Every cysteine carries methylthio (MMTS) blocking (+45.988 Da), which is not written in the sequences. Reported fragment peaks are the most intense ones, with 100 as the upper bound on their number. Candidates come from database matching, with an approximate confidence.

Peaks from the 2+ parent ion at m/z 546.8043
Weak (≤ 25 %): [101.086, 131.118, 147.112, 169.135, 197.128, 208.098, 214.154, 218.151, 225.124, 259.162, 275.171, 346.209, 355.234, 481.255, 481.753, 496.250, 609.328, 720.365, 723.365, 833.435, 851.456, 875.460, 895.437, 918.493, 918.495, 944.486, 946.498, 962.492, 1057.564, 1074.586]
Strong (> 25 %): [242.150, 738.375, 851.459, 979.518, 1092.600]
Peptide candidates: no peptide assigned
Observed mass: 1091.594 Da

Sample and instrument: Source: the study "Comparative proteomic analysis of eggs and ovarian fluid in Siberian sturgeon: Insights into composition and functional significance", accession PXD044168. Source organism: Acipenser baerii. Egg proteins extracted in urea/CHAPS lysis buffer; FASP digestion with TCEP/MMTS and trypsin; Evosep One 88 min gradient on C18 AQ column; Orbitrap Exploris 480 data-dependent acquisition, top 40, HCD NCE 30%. The peptides result from digestion with trypsin. Spectra from Orbitrap Exploris 480.